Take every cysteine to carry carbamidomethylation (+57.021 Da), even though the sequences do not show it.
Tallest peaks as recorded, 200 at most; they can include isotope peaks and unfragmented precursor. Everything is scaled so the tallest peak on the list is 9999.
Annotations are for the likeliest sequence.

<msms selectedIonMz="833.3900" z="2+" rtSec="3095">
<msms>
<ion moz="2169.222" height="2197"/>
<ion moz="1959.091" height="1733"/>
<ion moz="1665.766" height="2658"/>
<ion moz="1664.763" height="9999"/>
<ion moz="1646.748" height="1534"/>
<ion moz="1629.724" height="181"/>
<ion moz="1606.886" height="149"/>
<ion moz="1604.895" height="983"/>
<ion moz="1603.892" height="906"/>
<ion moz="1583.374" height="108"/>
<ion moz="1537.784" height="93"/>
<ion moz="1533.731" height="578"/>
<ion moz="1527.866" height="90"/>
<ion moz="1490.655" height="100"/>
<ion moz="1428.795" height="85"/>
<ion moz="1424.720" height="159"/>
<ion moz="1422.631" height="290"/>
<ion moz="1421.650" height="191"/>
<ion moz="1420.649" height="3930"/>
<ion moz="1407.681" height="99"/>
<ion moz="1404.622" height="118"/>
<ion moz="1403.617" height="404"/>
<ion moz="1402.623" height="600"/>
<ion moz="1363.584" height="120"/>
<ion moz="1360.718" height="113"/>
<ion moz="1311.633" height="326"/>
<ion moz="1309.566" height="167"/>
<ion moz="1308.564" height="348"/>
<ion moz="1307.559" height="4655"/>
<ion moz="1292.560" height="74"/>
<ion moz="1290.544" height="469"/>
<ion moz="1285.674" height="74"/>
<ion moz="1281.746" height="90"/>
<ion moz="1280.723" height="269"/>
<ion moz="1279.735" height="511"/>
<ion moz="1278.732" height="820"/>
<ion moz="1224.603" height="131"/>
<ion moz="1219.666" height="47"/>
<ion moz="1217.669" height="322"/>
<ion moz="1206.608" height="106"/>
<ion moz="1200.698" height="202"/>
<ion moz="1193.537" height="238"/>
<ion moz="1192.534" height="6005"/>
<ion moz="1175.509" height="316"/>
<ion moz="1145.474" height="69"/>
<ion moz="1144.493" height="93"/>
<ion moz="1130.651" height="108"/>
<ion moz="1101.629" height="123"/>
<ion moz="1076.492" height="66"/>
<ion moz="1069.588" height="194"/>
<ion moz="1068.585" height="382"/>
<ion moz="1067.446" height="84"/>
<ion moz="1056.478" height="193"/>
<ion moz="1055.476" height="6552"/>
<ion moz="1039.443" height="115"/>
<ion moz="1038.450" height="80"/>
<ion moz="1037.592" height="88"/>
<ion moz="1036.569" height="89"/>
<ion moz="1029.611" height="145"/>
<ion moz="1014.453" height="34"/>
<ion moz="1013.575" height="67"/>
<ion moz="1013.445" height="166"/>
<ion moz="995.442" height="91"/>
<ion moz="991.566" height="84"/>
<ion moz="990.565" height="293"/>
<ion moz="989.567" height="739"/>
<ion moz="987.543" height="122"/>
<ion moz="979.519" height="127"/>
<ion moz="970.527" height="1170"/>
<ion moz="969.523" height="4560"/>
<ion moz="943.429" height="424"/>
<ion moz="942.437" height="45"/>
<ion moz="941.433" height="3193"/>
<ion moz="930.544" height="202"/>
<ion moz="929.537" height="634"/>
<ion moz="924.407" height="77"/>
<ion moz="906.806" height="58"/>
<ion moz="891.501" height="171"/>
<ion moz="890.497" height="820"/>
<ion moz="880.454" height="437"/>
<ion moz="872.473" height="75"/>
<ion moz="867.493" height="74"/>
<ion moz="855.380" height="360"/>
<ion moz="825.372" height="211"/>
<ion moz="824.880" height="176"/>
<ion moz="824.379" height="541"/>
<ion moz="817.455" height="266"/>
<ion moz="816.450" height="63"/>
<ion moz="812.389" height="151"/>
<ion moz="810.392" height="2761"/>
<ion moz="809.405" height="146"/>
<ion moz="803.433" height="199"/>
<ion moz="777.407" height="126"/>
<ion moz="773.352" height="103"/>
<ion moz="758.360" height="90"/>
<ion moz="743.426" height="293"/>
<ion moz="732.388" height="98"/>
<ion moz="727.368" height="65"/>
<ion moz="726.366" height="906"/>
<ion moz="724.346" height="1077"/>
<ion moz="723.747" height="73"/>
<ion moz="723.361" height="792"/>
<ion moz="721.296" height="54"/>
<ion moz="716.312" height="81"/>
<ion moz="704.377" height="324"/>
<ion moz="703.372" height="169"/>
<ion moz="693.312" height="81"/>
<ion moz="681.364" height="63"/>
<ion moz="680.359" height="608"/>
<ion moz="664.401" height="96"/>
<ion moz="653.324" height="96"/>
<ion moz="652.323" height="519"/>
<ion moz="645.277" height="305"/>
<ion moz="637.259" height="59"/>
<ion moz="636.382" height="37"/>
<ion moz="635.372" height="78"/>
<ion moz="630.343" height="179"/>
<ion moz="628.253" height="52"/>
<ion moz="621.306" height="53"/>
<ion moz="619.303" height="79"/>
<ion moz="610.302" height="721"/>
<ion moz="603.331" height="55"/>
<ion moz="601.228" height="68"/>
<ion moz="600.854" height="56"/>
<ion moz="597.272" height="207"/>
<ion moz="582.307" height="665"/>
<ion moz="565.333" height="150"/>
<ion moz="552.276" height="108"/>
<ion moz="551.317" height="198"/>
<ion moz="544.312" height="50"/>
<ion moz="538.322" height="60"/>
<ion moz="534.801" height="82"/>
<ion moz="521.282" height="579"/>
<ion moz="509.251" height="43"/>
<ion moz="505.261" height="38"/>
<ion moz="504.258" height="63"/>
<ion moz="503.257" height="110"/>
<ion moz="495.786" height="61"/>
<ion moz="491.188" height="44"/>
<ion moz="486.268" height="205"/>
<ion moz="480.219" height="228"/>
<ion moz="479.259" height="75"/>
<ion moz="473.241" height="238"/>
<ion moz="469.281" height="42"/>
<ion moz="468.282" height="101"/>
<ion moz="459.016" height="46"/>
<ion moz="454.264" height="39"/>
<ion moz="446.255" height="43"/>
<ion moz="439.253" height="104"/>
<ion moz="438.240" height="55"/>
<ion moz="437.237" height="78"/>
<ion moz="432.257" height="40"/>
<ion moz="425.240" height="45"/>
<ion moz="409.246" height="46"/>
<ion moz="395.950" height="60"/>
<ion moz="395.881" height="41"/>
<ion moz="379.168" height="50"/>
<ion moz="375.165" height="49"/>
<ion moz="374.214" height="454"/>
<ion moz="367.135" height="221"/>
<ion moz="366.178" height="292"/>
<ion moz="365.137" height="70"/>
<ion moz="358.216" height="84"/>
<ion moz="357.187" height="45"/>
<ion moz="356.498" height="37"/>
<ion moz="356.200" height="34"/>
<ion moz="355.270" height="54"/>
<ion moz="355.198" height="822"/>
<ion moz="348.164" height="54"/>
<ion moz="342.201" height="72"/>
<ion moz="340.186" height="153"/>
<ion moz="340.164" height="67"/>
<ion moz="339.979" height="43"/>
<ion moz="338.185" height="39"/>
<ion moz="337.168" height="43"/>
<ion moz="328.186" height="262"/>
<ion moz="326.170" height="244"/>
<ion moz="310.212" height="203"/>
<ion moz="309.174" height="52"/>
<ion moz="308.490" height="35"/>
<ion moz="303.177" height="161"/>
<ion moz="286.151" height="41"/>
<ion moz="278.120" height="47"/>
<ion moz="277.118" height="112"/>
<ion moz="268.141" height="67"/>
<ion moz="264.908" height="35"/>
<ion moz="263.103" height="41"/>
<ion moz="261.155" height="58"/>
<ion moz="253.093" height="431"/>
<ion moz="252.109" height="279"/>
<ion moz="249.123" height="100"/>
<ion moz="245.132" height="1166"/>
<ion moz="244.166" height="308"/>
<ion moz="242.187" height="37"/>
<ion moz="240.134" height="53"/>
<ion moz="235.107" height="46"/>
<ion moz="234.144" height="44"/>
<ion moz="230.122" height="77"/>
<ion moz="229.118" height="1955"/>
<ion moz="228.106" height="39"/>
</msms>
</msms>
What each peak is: y2-NH3 at 286.15; y2 at 303.18; y3-NH3 at 357.19; y3 at 374.21; y4 at 521.28; y11-NH3^2 at 645.28; y5 at 652.32; y5 M+1 at 653.32; y6 at 723.36; y7 at 810.39; precursor-H2O^2 at 824.38; precursor-H2O^2 M+1 at 824.88; y8-NH3 at 924.41; y8 at 941.43; y8 M+1 at 942.44; y9-NH3 at 1038.45; y9 at 1055.48; y9 M+1 at 1056.48; y10-NH3 at 1175.51; y10 at 1192.53; y10 M+1 at 1193.54; b11 at 1292.56; b12 at 1363.58; y12-NH3 at 1402.62; y12-NH3 M+1 at 1403.62; y12-NH3 M+2 at 1404.62; precursor at 1665.77
Call: M(ox)VINHNMSAMFAQR [high, 99%]
Modified residues: oxidation on M1
Formula: C69H112N22O20S3
Calculated mass: 1664.7585 Da
Mass error: +4.1 ppm
Bond coverage: 9 of 13
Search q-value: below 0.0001
Observed mass: 1664.765 Da
Probably co-isolated: VEVPLPEKPVEPIVPEIKEEPK, charge 3, m/z 832.47; its peaks: b2 at 229.12; y2 at 244.17; b3 at 328.19; b4 at 425.24; b5 at 538.32; y5 at 630.34; b6 at 635.37; y6 at 743.43; y7 at 872.47; y8 at 969.52; b9 at 989.57; b11 at 1217.67; y11 at 1278.73; y14 at 1603.89

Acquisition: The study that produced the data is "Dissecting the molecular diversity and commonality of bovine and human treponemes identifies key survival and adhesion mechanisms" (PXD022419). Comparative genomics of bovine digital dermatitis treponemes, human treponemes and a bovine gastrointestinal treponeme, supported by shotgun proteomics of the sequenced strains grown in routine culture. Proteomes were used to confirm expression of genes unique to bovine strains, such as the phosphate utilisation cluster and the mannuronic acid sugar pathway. The sample: organism: Treponema phagedenis; material: cell pellet. Cleaved with trypsin. Which instrument? Q Exactive.